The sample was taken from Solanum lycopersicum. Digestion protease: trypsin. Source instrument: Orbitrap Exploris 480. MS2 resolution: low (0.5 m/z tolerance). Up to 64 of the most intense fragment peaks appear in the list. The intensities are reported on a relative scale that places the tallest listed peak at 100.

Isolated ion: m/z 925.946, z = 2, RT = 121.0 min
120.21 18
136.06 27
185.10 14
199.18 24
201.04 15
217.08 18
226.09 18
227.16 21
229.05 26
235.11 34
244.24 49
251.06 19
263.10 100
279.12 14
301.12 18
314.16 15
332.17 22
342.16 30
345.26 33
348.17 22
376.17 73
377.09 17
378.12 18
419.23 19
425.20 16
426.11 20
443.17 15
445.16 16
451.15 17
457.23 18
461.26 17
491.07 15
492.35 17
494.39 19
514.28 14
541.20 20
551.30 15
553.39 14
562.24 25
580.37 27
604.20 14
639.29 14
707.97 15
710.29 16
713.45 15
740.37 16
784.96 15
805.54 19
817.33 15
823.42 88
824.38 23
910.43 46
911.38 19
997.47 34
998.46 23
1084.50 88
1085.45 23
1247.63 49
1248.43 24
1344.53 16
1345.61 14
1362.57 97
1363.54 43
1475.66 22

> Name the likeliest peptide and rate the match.
1. FDIIDYSSSPSFFTPK (prob. 99%)

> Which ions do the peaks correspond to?
136.06: imm. Y, 226.09: y2-H2O, 227.16: y2-NH3, 235.11: a2, 244.24: y2, 263.10: b2, 345.26: y3, 348.17: a3, 376.17: b3, 377.09: b3 isotope, 461.26: a4, 492.35: y4, 604.20: b5, 639.29: y5, 823.42: y7, 824.38: y7 isotope, 910.43: y8, 911.38: y8 isotope, 997.47: y9, 998.46: y9 isotope, 1084.50: y10, 1085.45: y10 isotope, 1247.63: y11, 1248.43: y11 isotope, 1362.57: y12, 1363.54: y12 isotope, 1475.66: y13

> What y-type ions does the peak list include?
y2, y3, y4, y5, y7, y8, y9, y10, y11, y12 and y13.